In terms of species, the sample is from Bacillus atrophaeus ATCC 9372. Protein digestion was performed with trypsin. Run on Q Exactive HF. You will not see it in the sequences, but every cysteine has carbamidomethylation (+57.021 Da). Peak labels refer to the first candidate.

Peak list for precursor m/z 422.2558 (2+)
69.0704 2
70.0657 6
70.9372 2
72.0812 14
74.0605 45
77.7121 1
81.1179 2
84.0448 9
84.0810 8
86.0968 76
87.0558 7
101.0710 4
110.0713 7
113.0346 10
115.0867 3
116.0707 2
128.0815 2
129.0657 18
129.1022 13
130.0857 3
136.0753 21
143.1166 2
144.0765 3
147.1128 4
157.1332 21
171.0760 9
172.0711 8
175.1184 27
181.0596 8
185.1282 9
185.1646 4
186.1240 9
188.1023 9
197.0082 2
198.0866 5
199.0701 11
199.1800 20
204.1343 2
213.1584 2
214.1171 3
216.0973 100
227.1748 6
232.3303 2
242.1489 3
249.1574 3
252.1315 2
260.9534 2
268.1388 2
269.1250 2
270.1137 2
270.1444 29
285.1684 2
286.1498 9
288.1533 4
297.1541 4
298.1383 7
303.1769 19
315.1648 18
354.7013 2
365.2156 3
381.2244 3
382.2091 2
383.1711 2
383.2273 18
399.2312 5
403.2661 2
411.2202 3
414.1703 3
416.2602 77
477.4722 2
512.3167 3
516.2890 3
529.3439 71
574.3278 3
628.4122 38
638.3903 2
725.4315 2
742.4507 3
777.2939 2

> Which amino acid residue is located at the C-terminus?
That is arginine (R).

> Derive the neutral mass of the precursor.
(m/z − 1.00728) × 2 = 842.497 Da.

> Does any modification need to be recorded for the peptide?
Negative.

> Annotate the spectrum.
imm V (72.08) | a1 (74.06) | imm Q-NH3 (84.04) | imm L/I (86.10) | imm N (87.06) | imm Q (101.07) | y1 (175.12) | internal-VL-CO (185.16) | internal-NV-CO (186.12) | a2 (188.10) | b2-H2O (198.09) | b2-NH3 (199.07) | internal-LL-CO (199.18) | internal-VL (213.16) | internal-NV (214.12) | b2 (216.10) | internal-LL (227.17) | internal-LQ (242.15) | y2-H2O (285.17) | y2-NH3 (286.15) | b3-H2O (297.15) | b3-NH3 (298.14) | y2 (303.18) | b3 (315.16) | y3-NH3 (399.23) | b4-NH3 (411.22) | y3 (416.26) | y4-NH3 (512.32) | y4 (529.34) | y5 (628.41) | y6-NH3 (725.43) | y6 (742.45)

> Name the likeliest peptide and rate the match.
{"TNVLLQR": "very strong"}

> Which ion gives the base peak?
Peak m/z 216.0973 -> b2: the first 2 residues (TN), charge 1+.

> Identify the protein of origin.
Uncharacterized protein (BATR1942_03655, A0ABM5LV06), residues 2 to 8.

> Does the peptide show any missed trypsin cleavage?
Missed cleavages: none.